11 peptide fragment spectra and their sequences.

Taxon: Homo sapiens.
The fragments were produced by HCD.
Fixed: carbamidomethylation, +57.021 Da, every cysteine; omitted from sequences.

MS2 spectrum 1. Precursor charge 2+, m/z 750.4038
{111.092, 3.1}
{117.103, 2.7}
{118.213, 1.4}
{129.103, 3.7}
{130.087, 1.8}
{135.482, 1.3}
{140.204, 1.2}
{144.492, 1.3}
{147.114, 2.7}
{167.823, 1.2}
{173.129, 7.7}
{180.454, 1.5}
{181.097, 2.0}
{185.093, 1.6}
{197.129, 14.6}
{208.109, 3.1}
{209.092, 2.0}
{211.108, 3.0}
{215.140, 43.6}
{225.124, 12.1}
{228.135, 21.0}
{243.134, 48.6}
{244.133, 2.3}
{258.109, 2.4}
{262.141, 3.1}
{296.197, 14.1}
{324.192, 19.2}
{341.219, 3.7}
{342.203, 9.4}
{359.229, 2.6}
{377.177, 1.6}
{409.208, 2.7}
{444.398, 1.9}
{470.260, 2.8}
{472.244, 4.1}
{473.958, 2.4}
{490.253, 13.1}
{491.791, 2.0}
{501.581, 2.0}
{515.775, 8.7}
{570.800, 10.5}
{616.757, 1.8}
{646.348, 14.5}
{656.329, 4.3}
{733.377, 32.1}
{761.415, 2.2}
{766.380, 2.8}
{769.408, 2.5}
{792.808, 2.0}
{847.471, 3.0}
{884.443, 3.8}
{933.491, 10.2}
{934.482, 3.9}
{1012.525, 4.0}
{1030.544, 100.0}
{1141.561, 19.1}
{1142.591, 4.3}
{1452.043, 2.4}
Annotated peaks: y1-H2O+ = 129.103 | y1-NH3+ = 130.087 | y1+ = 147.114 | internal PS = 185.093 | a2+ = 215.140 | b2-H2O+ = 225.124 | internal VQ = 228.135 | b2+ = 243.134 | y2-H2O+ = 244.133 | y2+ = 262.141 | b3-H2O+ = 324.192 | internal LVQ = 341.219 | b3+ = 342.203 | b4+ = 470.260 | y4-H2O+ = 472.244 | y4+ = 490.253 | y10++ = 515.775 | y11-H2O++ = 570.800 | y6+ = 646.348 | y7+ = 733.377 | y9+ = 933.491 | y10-H2O+ = 1012.525 | y10+ = 1030.544
Best hit: ELVQPSISGVDLDK
Conf.: 0.99
Bonds covered: 9 of 13 | Protein match: Secretagogin (SCGN, O76038) | Residues: 231-244 | Neutral mass: 1498.793 Da

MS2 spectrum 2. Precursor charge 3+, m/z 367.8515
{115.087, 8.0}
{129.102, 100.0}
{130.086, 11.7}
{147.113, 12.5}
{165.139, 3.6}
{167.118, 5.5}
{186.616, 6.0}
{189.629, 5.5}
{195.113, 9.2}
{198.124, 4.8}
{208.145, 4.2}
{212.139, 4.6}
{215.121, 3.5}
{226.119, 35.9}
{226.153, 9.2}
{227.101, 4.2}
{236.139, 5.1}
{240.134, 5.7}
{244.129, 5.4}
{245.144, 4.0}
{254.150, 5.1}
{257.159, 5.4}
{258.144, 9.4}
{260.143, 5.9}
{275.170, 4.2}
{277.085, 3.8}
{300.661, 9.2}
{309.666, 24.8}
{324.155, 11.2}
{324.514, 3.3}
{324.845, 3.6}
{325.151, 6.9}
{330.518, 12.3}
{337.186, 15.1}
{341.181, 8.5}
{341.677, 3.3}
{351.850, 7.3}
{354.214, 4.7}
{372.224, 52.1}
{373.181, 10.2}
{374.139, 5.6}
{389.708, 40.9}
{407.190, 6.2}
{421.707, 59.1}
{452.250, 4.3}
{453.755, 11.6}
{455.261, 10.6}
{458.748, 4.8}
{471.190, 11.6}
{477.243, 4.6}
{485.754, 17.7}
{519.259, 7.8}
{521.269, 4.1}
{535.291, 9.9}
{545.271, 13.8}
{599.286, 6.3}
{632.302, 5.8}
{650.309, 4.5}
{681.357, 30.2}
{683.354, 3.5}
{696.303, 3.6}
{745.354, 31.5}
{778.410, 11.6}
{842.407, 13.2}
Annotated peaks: y1-H2O+ = 129.102 | y1-NH3+ = 130.086 | y1+ = 147.113 | y3++ = 186.616 | y2-H2O+ = 257.159 | y2-NH3+ = 258.144 | b2+ = 260.143 | y2+ = 275.170 | internal PPE = 324.155 | y6-CH4SO++ = 341.181 | y3-H2O+ = 354.214 | y3+ = 372.224 | y6++ = 373.181 | internal PEM[Oxidation] = 374.139 | y7-CH4SO++ = 389.708 | y7++ = 421.707 | internal KPPE = 452.250 | y8-CH4SO++ = 453.755 | y4-CH4SO+ = 455.261 | internal PPEM[Oxidation] = 471.190 | y8-NH3++ = 477.243 | y8++ = 485.754 | y4+ = 519.259 | y6-CH4SO+ = 681.357 | internal PPEM[Oxidation]PQ = 696.303 | y6+ = 745.354 | y7-CH4SO+ = 778.410 | y7+ = 842.407
Best hit: MKPPEM[Oxidation]PQK
Conf.: 0.99
Bonds covered: 7 of 8 | Protein match: Forkhead box protein R2 (FOXR2, Q6PJQ5) | Residues: 54-62 | Neutral mass: 1100.533 Da

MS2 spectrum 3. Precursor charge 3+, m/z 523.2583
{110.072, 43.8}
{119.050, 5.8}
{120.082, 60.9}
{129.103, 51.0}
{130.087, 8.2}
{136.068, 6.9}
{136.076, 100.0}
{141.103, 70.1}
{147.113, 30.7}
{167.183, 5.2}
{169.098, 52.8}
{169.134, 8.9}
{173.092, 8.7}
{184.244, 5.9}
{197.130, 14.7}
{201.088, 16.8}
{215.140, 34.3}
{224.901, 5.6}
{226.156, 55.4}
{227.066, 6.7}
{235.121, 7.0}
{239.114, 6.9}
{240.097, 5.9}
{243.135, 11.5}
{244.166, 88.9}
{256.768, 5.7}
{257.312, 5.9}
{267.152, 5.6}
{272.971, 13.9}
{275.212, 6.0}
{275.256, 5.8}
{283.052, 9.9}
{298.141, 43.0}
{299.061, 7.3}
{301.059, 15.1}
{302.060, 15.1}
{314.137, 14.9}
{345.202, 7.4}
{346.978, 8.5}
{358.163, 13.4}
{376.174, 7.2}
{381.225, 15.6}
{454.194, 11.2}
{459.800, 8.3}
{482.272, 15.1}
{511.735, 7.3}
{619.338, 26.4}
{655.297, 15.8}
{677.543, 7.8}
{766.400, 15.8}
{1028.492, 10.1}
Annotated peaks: imm H = 110.072 | imm F = 120.082 | y1-H2O+ = 129.103 | y1-NH3+ = 130.087 | a2+ = 141.103 | y1+ = 147.113 | b2+ = 169.098 | internal AE-CO = 173.092 | internal AE = 201.088 | internal EL-CO = 215.140 | y2-H2O+ = 226.156 | internal HP = 235.121 | internal HT = 239.114 | internal EL = 243.135 | y2+ = 244.166 | b3+ = 298.141 | internal LED = 358.163 | internal HTH = 376.174 | y3+ = 381.225 | y4+ = 482.272 | y5+ = 619.338 | b6+ = 655.297 | y6+ = 766.400 | y8+ = 1028.492
Best hit: PAELEDFFHTHPK
Conf.: 0.99
Bonds covered: 10 of 12 | Protein match: Medium-chain acyl-CoA ligase ACSF2, mitochondrial (ACSF2, Q96CM8) | Residues: 522-534 | Neutral mass: 1566.753 Da

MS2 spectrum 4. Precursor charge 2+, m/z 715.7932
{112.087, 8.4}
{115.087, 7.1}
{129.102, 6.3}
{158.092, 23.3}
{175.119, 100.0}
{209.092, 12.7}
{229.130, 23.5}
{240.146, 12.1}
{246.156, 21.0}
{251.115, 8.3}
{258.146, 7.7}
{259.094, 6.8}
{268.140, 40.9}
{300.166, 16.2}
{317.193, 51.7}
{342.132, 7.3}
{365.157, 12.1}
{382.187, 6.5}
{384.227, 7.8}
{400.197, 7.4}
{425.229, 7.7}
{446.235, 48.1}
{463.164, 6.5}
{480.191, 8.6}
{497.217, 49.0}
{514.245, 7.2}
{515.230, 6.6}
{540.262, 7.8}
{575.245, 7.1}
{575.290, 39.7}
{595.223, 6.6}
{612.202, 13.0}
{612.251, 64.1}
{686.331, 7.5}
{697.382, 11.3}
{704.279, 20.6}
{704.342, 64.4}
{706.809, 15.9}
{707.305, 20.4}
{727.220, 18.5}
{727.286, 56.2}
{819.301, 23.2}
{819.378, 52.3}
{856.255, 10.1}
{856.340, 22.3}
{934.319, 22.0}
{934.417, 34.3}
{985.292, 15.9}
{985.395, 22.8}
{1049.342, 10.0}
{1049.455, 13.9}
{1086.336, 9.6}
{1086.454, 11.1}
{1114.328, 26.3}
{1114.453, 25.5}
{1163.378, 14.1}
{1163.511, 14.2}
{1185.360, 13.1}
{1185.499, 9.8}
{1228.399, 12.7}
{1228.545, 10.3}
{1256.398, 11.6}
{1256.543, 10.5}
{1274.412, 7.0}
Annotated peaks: imm R-NH3 = 112.087 | y1-NH3+ = 158.092 | y1+ = 175.119 | y2-NH3+ = 229.130 | a2+ = 240.146 | y2+ = 246.156 | b2-NH3+ = 251.115 | b2+ = 268.140 | y3-NH3+ = 300.166 | y3+ = 317.193 | b3-NH3+ = 365.157 | b3+ = 382.187 | y4+ = 446.235
Best hit: [Gln->pyro-Glu]-QRNDDDEEEAAR
Conf.: 0.99
Bonds covered: 6 of 11 | Protein match: Caldesmon (CALD1, Q05682) | Residues: 28-39 | Neutral mass: 1429.572 Da

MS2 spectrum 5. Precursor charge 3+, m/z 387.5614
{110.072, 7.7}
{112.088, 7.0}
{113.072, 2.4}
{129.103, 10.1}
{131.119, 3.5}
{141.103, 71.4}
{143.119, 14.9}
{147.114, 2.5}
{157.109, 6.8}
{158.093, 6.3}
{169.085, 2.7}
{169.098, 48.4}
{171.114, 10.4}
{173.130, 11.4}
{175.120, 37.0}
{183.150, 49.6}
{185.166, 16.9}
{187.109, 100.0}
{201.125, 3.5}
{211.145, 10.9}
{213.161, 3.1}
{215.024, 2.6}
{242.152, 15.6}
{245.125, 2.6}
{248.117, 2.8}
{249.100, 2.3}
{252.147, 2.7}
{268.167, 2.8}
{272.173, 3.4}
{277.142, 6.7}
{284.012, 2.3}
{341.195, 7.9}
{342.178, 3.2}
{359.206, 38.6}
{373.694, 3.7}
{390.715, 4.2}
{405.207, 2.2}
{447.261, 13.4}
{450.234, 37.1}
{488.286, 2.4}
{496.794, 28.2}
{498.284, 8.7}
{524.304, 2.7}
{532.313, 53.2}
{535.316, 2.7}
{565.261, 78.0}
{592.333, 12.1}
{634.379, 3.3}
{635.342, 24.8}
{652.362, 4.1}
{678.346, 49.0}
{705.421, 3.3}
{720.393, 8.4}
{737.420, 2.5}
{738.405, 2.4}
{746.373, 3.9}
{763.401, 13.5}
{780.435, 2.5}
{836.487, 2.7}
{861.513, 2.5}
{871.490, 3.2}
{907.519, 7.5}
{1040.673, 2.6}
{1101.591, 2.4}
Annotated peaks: imm H = 110.072 | imm R-NH3 = 112.088 | a2+ = 141.103 | internal AV-CO = 143.119 | y1-H2O+ = 157.109 | y1-NH3+ = 158.093 | b2+ = 169.098 | internal AV = 171.114 | y1+ = 175.120 | internal VI-CO = 185.166 | internal VI = 213.161 | internal IQ = 242.152 | y2-NH3+ = 245.125 | b3+ = 268.167 | y3-H2O+ = 341.195 | y3-NH3+ = 342.178 | y3+ = 359.206 | y6++ = 390.715 | y7++ = 447.261 | y8-NH3++ = 488.286 | y8++ = 496.794 | y4-NH3+ = 498.284 | y9++ = 532.313 | internal IQHR = 535.316 | y5-NH3+ = 635.342 | y5+ = 652.362 | y6-NH3+ = 763.401 | y6+ = 780.435
Best hit: PAVIQHRPSR
Conf.: 0.99
Bonds covered: 7 of 9 | Protein match: Secretory carrier-associated membrane protein 3 (SCAMP3, O14828) | Residues: 24-33 | Neutral mass: 1159.662 Da

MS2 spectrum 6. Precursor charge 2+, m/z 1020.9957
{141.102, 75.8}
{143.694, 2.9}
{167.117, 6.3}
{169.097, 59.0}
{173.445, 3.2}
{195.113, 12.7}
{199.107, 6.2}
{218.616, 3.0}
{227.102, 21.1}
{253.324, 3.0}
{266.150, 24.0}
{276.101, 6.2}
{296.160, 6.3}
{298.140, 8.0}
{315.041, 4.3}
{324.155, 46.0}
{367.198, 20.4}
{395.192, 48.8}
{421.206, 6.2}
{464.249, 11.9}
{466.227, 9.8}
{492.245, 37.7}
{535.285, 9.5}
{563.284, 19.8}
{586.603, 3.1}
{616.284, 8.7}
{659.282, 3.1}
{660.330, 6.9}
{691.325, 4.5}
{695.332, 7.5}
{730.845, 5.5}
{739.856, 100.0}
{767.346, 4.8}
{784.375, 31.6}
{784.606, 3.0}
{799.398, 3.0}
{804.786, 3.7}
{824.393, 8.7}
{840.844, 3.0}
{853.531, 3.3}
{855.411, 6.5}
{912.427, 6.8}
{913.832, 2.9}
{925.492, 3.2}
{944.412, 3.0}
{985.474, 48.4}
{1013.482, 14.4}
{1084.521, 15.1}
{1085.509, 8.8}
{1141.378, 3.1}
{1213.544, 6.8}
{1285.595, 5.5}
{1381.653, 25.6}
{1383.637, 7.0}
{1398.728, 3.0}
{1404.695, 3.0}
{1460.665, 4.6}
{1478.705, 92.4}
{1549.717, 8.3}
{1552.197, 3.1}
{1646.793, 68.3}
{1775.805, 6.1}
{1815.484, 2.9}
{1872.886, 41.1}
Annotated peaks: a2+ = 141.102 | internal PP-CO = 167.117 | b2+ = 169.097 | internal PP = 195.113 | internal PE-CO = 199.107 | internal PE = 227.102 | b3+ = 266.150 | y2+ = 276.101 | internal EPA = 298.140 | internal PPE = 324.155 | a4+ = 367.198 | b4+ = 395.192 | internal PPEP = 421.206 | a5+ = 464.249 | internal PPAEA = 466.227 | b5+ = 492.245 | a6+ = 535.285 | b6+ = 563.284 | y5+ = 616.284 | b7+ = 660.330 | y14++ = 691.325 | y15-H2O++ = 730.845 | y15++ = 739.856 | y7-NH3+ = 767.346 | y7+ = 784.375 | y8+ = 855.411 | y9+ = 912.427 | y20++ = 985.474 | y10+ = 1013.482 | y11+ = 1084.521 | y14+ = 1381.653 | y15+ = 1478.705 | y17+ = 1646.793 | y19+ = 1872.886
Best hit: APPEPAPPAEATGAPAPSRPC
Conf.: 0.99
Bonds covered: 14 of 20 | Protein match: Matrix-remodeling-associated protein 7 (MXRA7, P84157) | Residues: 40-60 | Neutral mass: 2039.977 Da

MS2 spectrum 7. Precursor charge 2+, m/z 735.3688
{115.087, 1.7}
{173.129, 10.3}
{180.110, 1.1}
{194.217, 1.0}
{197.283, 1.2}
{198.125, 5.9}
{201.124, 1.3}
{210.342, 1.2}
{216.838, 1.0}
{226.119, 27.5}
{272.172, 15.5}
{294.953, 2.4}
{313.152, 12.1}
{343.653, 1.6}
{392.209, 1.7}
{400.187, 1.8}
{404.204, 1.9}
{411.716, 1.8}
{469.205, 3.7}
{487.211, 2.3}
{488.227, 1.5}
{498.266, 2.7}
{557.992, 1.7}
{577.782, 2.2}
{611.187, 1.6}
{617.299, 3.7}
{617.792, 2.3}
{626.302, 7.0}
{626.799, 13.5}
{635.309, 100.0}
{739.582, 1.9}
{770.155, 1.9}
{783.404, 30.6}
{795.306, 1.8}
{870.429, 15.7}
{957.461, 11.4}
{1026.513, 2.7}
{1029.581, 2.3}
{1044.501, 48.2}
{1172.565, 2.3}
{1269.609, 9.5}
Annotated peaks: a2+ = 173.129 | internal PQ-CO = 198.125 | b2+ = 201.124 | internal PQ = 226.119 | y2+ = 272.172 | internal PQS = 313.152 | y7++ = 392.209 | y4+ = 498.266 | y11-H2O++ = 577.782 | y12-H2O++ = 626.302 | y12-NH3++ = 626.799 | y12++ = 635.309 | y7+ = 783.404 | y8+ = 870.429 | y9+ = 957.461 | y10+ = 1044.501 | y11+ = 1172.565 | y12+ = 1269.609
Best hit: SIPQSSSPTSPEPR
Conf.: 0.99
Bonds covered: 8 of 13 | Protein match: Zinc finger protein Pegasus (IKZF5, Q9H5V7) | Residues: 303-316 | Neutral mass: 1468.723 Da

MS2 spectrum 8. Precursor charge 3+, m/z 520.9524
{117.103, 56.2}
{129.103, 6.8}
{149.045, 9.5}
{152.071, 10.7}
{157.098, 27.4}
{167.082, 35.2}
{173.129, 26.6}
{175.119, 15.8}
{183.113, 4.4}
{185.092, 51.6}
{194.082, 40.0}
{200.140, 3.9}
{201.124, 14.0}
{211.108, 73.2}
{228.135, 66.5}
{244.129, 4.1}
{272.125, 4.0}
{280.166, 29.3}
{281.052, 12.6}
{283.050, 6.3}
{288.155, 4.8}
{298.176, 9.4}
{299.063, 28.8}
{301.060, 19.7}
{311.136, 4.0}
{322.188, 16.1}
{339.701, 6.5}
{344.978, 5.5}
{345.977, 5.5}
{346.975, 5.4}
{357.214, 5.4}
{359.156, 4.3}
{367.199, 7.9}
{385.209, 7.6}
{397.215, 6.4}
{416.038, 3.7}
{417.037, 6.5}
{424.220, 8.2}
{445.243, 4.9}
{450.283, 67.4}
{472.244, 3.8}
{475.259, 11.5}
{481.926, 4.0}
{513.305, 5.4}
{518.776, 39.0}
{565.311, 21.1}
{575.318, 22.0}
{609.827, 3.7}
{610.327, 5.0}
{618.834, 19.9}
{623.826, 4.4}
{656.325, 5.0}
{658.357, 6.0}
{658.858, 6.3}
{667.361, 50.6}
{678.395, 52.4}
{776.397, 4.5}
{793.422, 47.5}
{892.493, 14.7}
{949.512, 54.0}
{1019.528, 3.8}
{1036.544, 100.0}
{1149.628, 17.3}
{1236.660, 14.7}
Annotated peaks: internal GV-CO = 129.103 | internal GV = 157.098 | internal PS-H2O = 167.082 | internal SI-CO = 173.129 | y1+ = 175.119 | internal SI-H2O = 183.113 | internal PS = 185.092 | a2+ = 200.140 | internal SI = 201.124 | b2-NH3+ = 211.108 | b2+ = 228.135 | internal DK = 244.129 | internal GVD = 272.125 | internal PSI-H2O = 280.166 | internal SIS = 288.155 | internal PSI = 298.176 | y2+ = 322.188 | y5++ = 339.701 | internal LDK = 357.214 | internal SGVD = 359.156 | internal PSIS = 385.209 | y6++ = 397.215 | y12+++ = 445.243 | y3+ = 450.283 | internal DLDK = 472.244 | y8++ = 475.259 | y9++ = 518.776 | y4+ = 565.311 | y10++ = 575.318 | y11-H2O++ = 609.827 | y11-H2O++ M+1 = 610.327 | y11++ = 618.834 | y12-H2O++ = 658.357 | y12-H2O++ M+1 = 658.858 | y12++ = 667.361 | y5+ = 678.395 | y6-NH3+ = 776.397 | y6+ = 793.422 | y7+ = 892.493 | y8+ = 949.512 | y9+ = 1036.544 | y10+ = 1149.628 | y11+ = 1236.660
Best hit: VQPSISGVDLDKFR
Conf.: 0.99
Bonds covered: 12 of 13 | Protein match: Secretagogin (SCGN, O76038) | Residues: 233-246 | Neutral mass: 1559.835 Da

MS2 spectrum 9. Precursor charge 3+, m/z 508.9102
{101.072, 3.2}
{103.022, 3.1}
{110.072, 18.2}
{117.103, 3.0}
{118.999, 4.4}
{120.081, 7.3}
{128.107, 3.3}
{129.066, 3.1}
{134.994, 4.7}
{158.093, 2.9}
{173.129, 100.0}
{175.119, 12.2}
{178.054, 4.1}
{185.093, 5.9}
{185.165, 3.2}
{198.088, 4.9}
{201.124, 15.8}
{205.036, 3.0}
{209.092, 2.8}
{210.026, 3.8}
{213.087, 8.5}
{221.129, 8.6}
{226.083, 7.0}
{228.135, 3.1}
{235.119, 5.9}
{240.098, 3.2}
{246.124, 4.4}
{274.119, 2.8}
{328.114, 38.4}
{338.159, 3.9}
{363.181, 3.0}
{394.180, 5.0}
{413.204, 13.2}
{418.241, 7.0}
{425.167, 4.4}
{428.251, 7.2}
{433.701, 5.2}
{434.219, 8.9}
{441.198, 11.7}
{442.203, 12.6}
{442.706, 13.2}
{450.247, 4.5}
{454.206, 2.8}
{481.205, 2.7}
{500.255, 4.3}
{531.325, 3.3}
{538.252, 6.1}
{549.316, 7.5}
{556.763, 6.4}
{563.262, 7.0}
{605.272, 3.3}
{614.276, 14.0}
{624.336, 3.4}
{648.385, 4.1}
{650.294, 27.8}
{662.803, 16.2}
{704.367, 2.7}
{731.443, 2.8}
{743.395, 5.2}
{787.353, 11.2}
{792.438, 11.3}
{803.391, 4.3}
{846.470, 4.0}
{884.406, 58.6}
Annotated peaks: internal AG-CO = 101.072 | imm H = 110.072 | internal AG = 129.066 | y1-NH3+ = 158.093 | a2+ = 173.129 | y1+ = 175.119 | internal PD-CO = 185.093 | b2+ = 201.124 | internal PD = 213.087 | internal PH = 235.119 | internal PDD = 328.114 | y3+ = 363.181 | y7++ = 394.180 | b4+ = 413.204 | y8-H2O++ = 433.701 | y4+ = 434.219 | internal LPDD = 441.198 | y12+++ = 442.203 | y8++ = 442.706 | internal PDDLP = 538.252 | y10++ = 556.763 | y5+ = 563.262 | y11-H2O++ = 605.272 | y11++ = 614.276 | y6+ = 650.294 | y12++ = 662.803 | y7+ = 787.353 | y8+ = 884.406
Best hit: SLPDDLPHSEAGMR
Conf.: 0.99
Bonds covered: 10 of 13 | Protein match: Mediator of RNA polymerase II transcription subunit 7 (MED7, O43513) | Residues: 170-183 | Neutral mass: 1523.709 Da

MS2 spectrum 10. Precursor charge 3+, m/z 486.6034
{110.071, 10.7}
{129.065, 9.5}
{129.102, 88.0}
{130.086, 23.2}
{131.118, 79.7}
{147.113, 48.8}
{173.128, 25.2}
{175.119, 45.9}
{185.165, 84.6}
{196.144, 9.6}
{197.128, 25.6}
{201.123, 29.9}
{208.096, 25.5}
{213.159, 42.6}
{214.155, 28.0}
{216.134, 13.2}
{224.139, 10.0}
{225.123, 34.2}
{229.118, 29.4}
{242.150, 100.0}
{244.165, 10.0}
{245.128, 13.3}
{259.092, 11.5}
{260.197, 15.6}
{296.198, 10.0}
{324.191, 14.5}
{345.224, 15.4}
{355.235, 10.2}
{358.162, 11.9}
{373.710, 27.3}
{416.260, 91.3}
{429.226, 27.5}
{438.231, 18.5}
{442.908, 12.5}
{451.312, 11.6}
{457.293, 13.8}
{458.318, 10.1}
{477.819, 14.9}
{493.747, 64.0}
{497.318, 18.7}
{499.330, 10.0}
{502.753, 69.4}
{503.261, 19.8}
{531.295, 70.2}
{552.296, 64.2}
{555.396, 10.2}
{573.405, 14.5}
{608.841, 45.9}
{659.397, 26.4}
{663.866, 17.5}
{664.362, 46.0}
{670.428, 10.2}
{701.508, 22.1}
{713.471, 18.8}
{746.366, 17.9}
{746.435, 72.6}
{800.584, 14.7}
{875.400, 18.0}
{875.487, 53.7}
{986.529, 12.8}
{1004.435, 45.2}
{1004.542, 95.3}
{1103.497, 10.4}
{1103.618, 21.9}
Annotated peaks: y1+ = 175.119 | a2+ = 214.155 | b2-H2O+ = 224.139 | b2-NH3+ = 225.123 | b2+ = 242.150 | y3+ = 345.224 | b3+ = 355.235 | internal VEE = 358.162 | y7++ = 373.710 | y4+ = 416.260 | y8-H2O++ = 429.226 | y8++ = 438.231 | y9-H2O++ = 493.747 | y9++ = 502.753 | y5+ = 531.295
Best hit: LQLVEESKDAGIR
Conf.: 0.99
Bonds covered: 9 of 12 | Protein match: Synaptosomal-associated protein 25 (SNAP25, P60880) | Residues: 33-45 | Neutral mass: 1456.788 Da

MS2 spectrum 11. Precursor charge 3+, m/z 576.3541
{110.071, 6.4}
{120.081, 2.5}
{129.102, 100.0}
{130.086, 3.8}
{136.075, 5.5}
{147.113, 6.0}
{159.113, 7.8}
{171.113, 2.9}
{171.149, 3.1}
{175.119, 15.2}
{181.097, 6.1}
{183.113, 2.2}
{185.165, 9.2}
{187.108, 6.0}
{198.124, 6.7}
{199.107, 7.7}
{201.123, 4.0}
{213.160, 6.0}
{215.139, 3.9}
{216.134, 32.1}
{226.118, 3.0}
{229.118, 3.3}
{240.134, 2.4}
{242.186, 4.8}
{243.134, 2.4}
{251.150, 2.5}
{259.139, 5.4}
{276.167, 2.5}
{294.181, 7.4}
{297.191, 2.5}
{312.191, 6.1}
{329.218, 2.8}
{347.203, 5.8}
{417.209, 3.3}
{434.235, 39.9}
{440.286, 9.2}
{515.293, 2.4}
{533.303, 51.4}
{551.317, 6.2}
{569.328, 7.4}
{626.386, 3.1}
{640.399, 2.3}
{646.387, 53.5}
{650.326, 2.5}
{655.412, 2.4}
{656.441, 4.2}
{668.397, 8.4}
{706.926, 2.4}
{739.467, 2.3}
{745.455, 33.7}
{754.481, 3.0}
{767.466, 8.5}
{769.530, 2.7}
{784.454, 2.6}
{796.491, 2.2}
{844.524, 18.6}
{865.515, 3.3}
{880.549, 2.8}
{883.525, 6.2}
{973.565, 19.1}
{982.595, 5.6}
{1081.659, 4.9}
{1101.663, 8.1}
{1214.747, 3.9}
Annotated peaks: a2+ = 159.113 | internal PT-CO = 171.113 | y1+ = 175.119 | internal PT-H2O = 181.097 | internal VI-CO = 185.165 | b2+ = 187.108 | internal SK-H2O = 198.124 | internal PT = 199.107 | internal EV-CO = 201.123 | internal VI = 213.160 | internal TL = 215.139 | internal SK = 216.134 | internal EV = 229.118 | internal LK = 242.186 | y2-NH3+ = 259.139 | y2+ = 276.167 | internal PTL-H2O = 294.181 | b3-H2O+ = 297.191 | internal PTL = 312.191 | y3+ = 347.203 | y4-NH3+ = 417.209 | y4+ = 434.235 | internal KPTL = 440.286 | y5-H2O+ = 515.293 | y5+ = 533.303 | internal PTLKE = 569.328 | b6+ = 626.386 | y6+ = 646.387 | internal PTLKEV = 668.397 | y13++ = 706.926 | y7+ = 745.455 | b7+ = 754.481 | y8+ = 844.524 | b8-H2O+ = 865.515 | b8+ = 883.525 | y9+ = 973.565 | b9+ = 982.595 | b10+ = 1081.659 | y10+ = 1101.663 | y11+ = 1214.747
Best hit: VSKPTLKEVVIVSATR
Conf.: 0.99
Bonds covered: 13 of 15 | Protein match: Acetyl-CoA acetyltransferase, mitochondrial (ACAT1, P24752) | Residues: 34-49 | Neutral mass: 1726.040 Da